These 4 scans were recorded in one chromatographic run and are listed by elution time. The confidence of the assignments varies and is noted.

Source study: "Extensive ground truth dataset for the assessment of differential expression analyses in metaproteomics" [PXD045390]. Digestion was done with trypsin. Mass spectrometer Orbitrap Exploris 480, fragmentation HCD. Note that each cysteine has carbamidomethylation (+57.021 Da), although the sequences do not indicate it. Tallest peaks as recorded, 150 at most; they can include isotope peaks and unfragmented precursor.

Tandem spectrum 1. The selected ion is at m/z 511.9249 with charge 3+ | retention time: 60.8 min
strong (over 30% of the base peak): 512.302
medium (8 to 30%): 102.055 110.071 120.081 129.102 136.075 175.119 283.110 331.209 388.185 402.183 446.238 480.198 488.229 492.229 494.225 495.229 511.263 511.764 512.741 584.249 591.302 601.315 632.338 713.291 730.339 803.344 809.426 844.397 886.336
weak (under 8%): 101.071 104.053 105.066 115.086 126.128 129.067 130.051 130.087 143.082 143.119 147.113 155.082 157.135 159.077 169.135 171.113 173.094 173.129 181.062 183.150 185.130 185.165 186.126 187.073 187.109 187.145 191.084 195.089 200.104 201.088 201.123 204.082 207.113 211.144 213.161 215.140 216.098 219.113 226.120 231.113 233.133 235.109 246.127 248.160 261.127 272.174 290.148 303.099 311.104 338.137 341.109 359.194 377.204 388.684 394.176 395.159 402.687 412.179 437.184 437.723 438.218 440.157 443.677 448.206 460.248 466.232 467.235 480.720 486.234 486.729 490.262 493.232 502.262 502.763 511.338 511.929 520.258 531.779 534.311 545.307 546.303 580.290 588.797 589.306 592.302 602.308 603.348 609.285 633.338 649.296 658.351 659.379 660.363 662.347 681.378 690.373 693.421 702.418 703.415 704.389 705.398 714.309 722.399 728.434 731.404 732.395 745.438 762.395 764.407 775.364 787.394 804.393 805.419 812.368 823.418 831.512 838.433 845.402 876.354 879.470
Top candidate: MRAEIENVVDETK
Estimated confidence: 95%
Alternative assignments: none found
Mods: none; Monoisotopic mass: 1532.7505 Da; Matched intensity: 16%; Bonds covered: 8 of 12
What each peak is: 147.113 is y(1)+, 248.160 is y(2)+, 377.204 is y(3)+, 492.229 is y(4)+, 591.302 is y(5)+, 690.373 is y(6)+, 488.229 is b(4)+, 601.315 is b(5)+, 844.397 is b(7)+, 129.102 is y(1)-H2O+, 130.087 is y(1)-NH3+, 359.194 is y(3)-H2O+, 787.394 is y(7)-NH3+, 511.929 is p+++, 102.055 is immonium E, 104.053 is immonium M, 493.232 is y(4)+ isotope, 592.302 is y(5)+ isotope, 845.402 is b(7)+ isotope
Another precursor seems to contribute: M(+15.99)YEFM(+15.99)DR (2+, m/z 512.20): 175.119 is y(1)+, 290.148 is y(2)+, 311.104 is b(2)+, 437.184 is y(3)+, 584.249 is y(4)+, 713.291 is y(5)+, 876.354 is y(6)+

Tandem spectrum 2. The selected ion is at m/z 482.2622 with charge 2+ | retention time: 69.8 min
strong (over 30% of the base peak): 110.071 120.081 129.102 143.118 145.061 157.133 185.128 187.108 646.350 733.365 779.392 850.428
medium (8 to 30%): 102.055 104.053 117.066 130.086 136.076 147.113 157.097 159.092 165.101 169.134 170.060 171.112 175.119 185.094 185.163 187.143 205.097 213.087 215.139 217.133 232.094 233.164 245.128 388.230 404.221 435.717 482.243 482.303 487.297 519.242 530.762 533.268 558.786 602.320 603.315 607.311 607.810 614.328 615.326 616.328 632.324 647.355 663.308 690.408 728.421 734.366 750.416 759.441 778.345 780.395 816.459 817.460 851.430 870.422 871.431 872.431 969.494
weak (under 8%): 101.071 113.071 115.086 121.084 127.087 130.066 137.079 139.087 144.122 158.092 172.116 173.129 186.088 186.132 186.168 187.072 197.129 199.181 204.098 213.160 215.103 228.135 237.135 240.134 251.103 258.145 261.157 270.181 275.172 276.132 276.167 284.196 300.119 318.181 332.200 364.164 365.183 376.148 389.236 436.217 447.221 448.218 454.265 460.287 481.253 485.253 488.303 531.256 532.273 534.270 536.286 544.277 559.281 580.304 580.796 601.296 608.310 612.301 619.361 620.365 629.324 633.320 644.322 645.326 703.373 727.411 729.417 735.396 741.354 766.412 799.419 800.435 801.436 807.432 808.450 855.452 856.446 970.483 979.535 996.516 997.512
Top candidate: IAFLDEQK
Estimated confidence: 98%
Alternative assignments: none found
Mods: none; Monoisotopic mass: 962.5073 Da; Matched intensity: 26%; Bonds covered: 6 of 7
What each peak is: 147.113 is y(1)+, 275.172 is y(2)+, 519.242 is y(4)+, 632.324 is y(5)+, 779.392 is y(6)+, 850.428 is y(7)+, 185.128 is b(2)+, 332.200 is b(3)+, 129.102 is y(1)-H2O+, 130.086 is y(1)-NH3+, 258.145 is y(2)-NH3+, 157.133 is a(2)+, 447.221 is int(AFLD), 101.071 is immonium Q, 102.055 is immonium E, 120.081 is immonium F, 121.084 is immonium F isotope, 186.132 is b(2)+ isotope, 780.395 is y(6)+ isotope, 851.430 is y(7)+ isotope
Another precursor seems to contribute: SGSPFVHMDVGGVR (3+, m/z 482.24): 145.061 is b(2)+, 175.119 is y(1)+, 232.094 is b(3)+, 388.230 is y(4)+, 487.297 is y(5)+, 733.365 is y(7)+, 870.422 is y(8)+, 969.494 is y(9)+

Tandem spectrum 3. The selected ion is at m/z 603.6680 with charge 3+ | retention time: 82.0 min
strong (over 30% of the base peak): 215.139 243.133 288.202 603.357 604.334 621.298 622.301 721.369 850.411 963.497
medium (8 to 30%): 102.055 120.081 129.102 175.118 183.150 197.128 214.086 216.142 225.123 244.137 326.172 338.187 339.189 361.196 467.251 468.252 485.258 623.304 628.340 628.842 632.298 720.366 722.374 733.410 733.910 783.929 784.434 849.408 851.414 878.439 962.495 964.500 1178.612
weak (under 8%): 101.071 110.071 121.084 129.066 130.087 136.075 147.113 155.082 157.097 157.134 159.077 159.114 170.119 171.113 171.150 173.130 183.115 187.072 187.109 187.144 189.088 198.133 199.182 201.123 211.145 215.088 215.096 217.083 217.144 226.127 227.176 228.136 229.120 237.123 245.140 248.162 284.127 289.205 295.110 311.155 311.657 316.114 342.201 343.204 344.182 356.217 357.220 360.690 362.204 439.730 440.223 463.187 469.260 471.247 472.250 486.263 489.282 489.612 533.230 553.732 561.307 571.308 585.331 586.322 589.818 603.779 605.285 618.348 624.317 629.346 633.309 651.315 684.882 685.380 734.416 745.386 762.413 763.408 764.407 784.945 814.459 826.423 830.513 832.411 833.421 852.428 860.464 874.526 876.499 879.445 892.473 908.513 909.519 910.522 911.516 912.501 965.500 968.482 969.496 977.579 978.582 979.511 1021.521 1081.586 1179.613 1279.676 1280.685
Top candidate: EITPLGTNEVRPVDLR
Estimated confidence: 90%
Alternative assignments: none found
Mods: none; Monoisotopic mass: 1807.9792 Da; Matched intensity: 31%; Bonds covered: 7 of 15
What each peak is: 175.118 is y(1)+, 288.202 is y(2)+, 628.340 is y(11)++, 684.882 is y(12)++, 733.410 is y(13)++, 783.929 is y(14)++, 243.133 is b(2)+, 344.182 is b(3)+, 826.423 is b(8)+, 225.123 is b(2)-H2O+, 326.172 is b(3)-H2O+, 102.055 is a(1)+, 215.139 is a(2)+, 468.252 is int(RPVD), 216.142 is a(2)+ isotope, 217.144 is a(2)+ 2nd isotope, 226.127 is b(2)-H2O+ isotope, 244.137 is b(2)+ isotope, 245.140 is b(2)+ 2nd isotope, 289.205 is y(2)+ isotope, 469.260 is int(RPVD) isotope, 628.842 is y(11)++ isotope, 629.346 is y(11)++ 2nd isotope, 685.380 is y(12)++ isotope, 733.910 is y(13)++ isotope, 734.416 is y(13)++ 2nd isotope, 784.434 is y(14)++ isotope
Another precursor seems to contribute: EILEVPADYR (2+, m/z 602.81): 356.217 is b(3)+, 485.258 is b(4)+, 621.298 is y(5)+, 720.366 is y(6)+, 849.408 is y(7)+, 962.495 is y(8)+

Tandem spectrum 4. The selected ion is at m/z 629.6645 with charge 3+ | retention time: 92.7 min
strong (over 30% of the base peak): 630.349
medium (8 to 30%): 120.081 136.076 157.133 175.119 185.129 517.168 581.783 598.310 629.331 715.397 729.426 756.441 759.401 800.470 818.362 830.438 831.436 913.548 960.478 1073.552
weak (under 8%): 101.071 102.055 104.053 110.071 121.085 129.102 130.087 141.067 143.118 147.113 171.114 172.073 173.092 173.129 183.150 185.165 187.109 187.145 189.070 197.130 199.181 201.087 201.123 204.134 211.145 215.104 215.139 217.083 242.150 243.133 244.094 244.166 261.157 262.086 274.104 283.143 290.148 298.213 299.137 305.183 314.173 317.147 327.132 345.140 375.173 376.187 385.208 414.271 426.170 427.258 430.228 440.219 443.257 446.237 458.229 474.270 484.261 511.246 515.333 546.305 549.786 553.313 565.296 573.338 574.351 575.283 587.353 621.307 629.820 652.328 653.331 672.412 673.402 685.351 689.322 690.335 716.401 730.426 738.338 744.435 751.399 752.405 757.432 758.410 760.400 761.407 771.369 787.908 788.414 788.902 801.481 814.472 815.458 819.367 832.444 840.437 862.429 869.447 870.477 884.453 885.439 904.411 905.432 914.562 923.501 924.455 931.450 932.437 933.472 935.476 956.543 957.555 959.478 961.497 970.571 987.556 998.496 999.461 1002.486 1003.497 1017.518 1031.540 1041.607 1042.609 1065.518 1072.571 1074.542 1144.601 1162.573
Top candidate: TKGSDLLVAAIENEGVDR
Estimated confidence: 45%
Alternative assignments: TKGSDLLVAALENEGVDR (confidence 45%)
Mass alone cannot separate the I and L versions.
What each peak is for the first candidate: 175.119 is y(1)+, 290.148 is y(2)+, 446.237 is y(4)+, 575.283 is y(5)+, 689.322 is y(6)+, 818.362 is y(7)+, 931.450 is y(8)+, 1002.486 is y(9)+, 715.397 is b(7)+, 814.472 is b(8)+, 443.257 is b(9)++, 956.543 is b(10)+, 102.055 is immonium E, 716.401 is b(7)+ isotope, 819.367 is y(7)+ isotope, 957.555 is b(10)+ isotope, 1003.497 is y(9)+ isotope
Another precursor seems to contribute: LALEAGDIDIAR (2+, m/z 628.84): 185.129 is b(2)+, 298.213 is b(3)+, 427.258 is b(4)+, 474.270 is y(4)+, 587.353 is y(5)+, 759.401 is y(7)+, 830.438 is y(8)+, 959.478 is y(9)+, 1072.571 is y(10)+